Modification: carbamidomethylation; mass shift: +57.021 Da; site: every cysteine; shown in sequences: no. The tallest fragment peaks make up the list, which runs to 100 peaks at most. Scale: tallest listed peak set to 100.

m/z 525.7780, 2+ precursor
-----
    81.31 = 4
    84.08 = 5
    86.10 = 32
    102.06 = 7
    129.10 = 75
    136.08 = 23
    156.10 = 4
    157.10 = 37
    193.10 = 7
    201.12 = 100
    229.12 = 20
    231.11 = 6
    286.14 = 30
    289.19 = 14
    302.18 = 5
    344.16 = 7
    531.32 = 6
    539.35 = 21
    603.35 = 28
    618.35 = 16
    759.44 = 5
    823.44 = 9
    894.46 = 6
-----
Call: GVEFSLEAAK, probability 0.99
Theoretical neutral mass: 1049.5393 Da
Share of listed intensity explained: 75%
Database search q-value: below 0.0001
Taxon: Caenorhabditis elegans
Residues the ladder does not order: G1-V2, L6-E7, A8-K10
Marked peaks:
mz,ion
201.12,y2-NH3
129.10,a2
157.10,b2
86.10,L/I immonium
286.14,b3
229.12,internal-VE
618.35,y6
289.19,y3
102.06,E immonium
894.46,y8
531.32,y5
84.08,K-NH3 immonium

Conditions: Sample species: Caenorhabditis elegans. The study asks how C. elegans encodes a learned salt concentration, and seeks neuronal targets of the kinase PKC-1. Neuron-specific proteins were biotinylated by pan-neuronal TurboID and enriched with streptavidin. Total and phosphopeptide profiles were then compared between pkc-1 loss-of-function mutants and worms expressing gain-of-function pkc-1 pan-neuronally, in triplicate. Conditions of this sample: material: whole animals, neuronal proteins labelled by TurboID; genotype: pan-neuronal pkc-1(A160E) gain of function; pan-neuronal TurboID; time: young adult; extract: streptavidin-enriched proteins, total peptides. Enzymatic digestion was performed using trypsin. Fragmentation: HCD; instrument: Q Exactive HF.